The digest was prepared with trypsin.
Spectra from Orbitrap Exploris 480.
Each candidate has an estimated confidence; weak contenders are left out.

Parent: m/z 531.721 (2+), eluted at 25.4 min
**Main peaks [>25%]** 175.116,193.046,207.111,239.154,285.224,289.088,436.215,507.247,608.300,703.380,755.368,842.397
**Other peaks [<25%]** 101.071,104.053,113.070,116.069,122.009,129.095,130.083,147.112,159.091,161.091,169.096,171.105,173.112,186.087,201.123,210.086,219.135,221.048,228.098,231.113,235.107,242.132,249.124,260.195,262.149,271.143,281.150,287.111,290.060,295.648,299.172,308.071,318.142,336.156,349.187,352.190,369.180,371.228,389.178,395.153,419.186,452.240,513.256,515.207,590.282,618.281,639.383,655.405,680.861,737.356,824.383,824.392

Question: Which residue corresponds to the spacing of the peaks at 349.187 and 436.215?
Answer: They sit 87.028 apart, and that matches serine (S) (residue mass 87.032).

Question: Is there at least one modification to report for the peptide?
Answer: Yes. Mods: methylthio (MMTS) blocking on C2.

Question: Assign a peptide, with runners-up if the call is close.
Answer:
1. AC[Methylthio]SFTASSSR (confident)

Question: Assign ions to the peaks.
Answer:
- 608.300: y6
- 842.397: y8
- 507.247: y5
- 755.368: y7
- 193.046: a2
- 436.215: y4
- 175.116: y1
- 207.111: int SF-28
- 824.392: y8-18
- 349.187: y3
- 308.071: b3
- 235.107: int SF
- 737.356: y7-18
- 318.142: int SFT-18
- 590.282: y6-18
- 290.060: b3-18
- 419.186: y4-17
- 369.180: y7-18^2+
- 262.149: y2
- 336.156: int SFT
- 249.124: int FT
- 295.648: y6-18^2+
- 231.113: int FT-18

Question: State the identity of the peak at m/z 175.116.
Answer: Peak m/z 175.116 -> y1: the last residue (R), charge 1+.